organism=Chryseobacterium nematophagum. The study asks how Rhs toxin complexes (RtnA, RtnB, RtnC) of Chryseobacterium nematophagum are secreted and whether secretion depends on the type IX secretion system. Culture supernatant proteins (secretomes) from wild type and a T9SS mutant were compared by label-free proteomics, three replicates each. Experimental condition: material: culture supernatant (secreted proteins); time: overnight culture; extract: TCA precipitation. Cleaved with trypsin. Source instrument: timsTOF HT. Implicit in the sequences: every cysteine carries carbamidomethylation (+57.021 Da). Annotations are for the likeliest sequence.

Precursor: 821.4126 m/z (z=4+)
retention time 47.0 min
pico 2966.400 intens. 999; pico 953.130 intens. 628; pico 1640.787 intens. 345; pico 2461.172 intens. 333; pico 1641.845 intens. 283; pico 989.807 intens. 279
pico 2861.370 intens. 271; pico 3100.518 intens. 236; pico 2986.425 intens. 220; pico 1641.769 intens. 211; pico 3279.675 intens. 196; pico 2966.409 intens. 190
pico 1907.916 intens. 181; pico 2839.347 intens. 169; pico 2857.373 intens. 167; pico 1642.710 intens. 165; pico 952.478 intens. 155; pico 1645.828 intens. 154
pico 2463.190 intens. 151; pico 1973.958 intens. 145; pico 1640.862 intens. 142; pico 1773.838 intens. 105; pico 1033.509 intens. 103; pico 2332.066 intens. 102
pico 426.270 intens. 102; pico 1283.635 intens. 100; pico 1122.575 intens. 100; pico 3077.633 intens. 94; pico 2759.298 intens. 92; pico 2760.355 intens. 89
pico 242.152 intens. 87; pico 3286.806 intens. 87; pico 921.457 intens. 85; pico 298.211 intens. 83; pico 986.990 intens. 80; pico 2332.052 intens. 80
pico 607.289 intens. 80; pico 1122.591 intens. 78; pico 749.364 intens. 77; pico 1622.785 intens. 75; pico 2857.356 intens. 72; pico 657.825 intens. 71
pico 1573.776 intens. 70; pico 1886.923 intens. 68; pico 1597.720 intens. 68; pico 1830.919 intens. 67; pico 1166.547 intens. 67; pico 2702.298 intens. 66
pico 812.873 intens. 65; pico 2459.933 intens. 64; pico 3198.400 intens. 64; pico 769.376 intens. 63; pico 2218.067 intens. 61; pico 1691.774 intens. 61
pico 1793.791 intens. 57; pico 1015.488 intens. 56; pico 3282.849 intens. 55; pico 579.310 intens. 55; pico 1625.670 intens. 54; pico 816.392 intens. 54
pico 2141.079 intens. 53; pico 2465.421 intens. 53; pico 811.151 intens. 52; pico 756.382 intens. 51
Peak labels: 953.13 y27(3+) | 2839.35 y27-H2O | 952.48 y8 | 1973.96 y18 | 1773.84 y16 | 1033.51 y29(3+) | 2332.07 y21 | 426.27 b4 | 1122.58 y10 | 2760.36 y26 | 298.21 b3 | 2857.36 y27 | 1573.78 y14 | 1886.92 y17 | 1166.55 y21(2+) | 2218.07 b22
Best hit: AIIQPGGSVKDQDSIEAANEHGIPMMFTGIR [0.90]
Modified residues: none
Formula: C141H228N40O46S2
Share of listed intensity explained: 24%
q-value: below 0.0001